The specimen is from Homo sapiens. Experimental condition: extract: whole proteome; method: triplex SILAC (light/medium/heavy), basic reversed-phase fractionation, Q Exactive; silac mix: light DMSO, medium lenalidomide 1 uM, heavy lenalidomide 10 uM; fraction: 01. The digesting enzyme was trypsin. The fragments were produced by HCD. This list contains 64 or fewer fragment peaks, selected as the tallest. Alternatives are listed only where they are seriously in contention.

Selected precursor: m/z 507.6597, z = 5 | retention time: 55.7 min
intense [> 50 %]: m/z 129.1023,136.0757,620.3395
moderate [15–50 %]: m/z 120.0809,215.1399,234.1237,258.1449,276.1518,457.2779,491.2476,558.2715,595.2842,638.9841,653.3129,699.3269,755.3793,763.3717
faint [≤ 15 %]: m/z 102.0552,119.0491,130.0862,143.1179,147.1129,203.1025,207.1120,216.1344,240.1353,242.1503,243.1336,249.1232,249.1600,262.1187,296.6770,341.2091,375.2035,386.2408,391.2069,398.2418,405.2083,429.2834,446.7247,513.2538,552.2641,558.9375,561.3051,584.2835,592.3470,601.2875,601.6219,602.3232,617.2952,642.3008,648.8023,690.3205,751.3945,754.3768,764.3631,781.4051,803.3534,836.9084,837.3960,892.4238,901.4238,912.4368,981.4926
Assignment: SKGIAYIEFKTEADAEKTFEEK 0.99
Molecular formula: C114H176N26O39 | Precursor error: +1.3 ppm | Matched intensity: 71% | Precursor neutral mass: 2533.262 Da | Stretches of unproven order: S1-K2, G3-I4, A13-D14, A15-E16
Fragment annotation: 102.0552 immonium E | 120.0809 immonium F | 129.1023 y1-H2O | 130.0862 y1-NH3 | 136.0757 immonium Y | 147.1129 y1 | 203.1025 y3^2+ | 215.1399 internal IE-CO | 216.1344 b2 | 242.1503 internal GIA | 243.1336 internal IE | 249.1232 internal TF | 258.1449 y2-H2O | 276.1518 y2 | 386.2408 b4 | 391.2069 y6^2+ | 429.2834 a5 | 446.7247 y7-H2O^2+ | 457.2779 b5 | 491.2476 y8^2+ | 552.2641 y4 | 558.2715 y14^3+ | 584.2835 y10^2+ | 592.3470 a6 | 601.2875 y15^3+ | 601.6219 y15^3+ 13C | 602.3232 b6-H2O | 620.3395 b6 | 638.9841 y16^3+ | 648.8023 y11^2+ | 653.3129 y5 | 690.3205 y12-H2O^2+ | 699.3269 y12^2+ | 754.3768 y13-H2O^2+ | 763.3717 y13^2+ | 781.4051 y6 | 836.9084 y14^2+ | 901.4238 y15^2+ | 981.4926 y8